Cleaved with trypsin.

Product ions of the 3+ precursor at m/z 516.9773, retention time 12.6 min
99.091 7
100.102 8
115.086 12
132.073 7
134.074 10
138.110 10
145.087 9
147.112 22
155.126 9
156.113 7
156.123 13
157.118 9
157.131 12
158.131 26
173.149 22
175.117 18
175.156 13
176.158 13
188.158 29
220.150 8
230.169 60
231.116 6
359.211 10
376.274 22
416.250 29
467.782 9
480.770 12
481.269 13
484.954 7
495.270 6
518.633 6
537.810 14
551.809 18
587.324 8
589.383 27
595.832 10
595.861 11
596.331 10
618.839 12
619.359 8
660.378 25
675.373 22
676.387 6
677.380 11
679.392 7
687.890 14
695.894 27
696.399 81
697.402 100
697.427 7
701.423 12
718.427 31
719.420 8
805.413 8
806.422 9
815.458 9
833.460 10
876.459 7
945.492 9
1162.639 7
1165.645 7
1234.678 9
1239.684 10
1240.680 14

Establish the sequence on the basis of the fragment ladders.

The 3+ precursor ion, m/z 516.9773, has neutral mass 1547.910 Da.

y series from the C-terminal end, starting value H2O + H+ (19.018):
y1 376.274: +357.256 = K(+229.16)
y? 589.383: +213.109 = tentatively G + R, or N + V, order unknown
y? 718.427: +129.044 = E
y? 833.460: +115.033 = D
Mass difference, last y ion to MH+: 715.46 = tentatively E + K(+229.16), after taking off the terminal +229.16, order unknown

From these steps alone: [715.46 Da]DE[213.109 Da]K(+229.16).

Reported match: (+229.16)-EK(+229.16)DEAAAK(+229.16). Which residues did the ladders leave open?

The gap of 715.46 is (+229.16)-EK(+229.16), calculated 715.463.
The gap of 213.109 is AAA, calculated 213.111.
The peptide's calculated mass is 1547.913 Da.

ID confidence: 99%
Fragment assignments: intact tag 230.17; b1 359.21; y1 376.27; b3^2 416.25; b4^2 480.77; b4^2+i 481.27; b6^2 551.81; b7^2 587.32; y4 589.38; y7^2 595.86; y5 718.43; y6 833.46